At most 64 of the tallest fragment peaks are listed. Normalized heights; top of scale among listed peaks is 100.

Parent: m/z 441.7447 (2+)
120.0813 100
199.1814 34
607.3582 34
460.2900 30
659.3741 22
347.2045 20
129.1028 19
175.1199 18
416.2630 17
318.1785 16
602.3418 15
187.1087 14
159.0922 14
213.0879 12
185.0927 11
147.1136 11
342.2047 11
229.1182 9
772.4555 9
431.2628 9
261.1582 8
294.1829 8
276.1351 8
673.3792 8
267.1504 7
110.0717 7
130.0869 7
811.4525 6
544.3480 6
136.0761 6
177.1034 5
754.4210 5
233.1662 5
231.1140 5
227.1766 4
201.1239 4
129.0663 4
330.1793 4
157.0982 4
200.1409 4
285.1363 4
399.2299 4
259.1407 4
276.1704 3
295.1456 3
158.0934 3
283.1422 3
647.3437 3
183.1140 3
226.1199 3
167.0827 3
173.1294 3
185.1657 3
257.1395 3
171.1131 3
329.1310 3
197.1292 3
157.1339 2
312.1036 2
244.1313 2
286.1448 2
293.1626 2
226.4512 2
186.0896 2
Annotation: y1 (175.12) | y2 (276.17) | y3 (347.20) | y4 (460.29) | y5 (607.36) | y6 (754.42) | y7 (811.45) | b2 (129.07) | b3 (276.14) | y1-17 (158.09) | y2-17 (259.14) | y3-17 (330.18) | imm F (120.08)
Likeliest peptide: AGFFIATR (prob. 99%)
Monoisotopic mass: 881.4759 Da; Explained intensity: 39%; Order not shown by the fragments: none

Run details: enzyme=trypsin. Peptides were fragmented with HCD.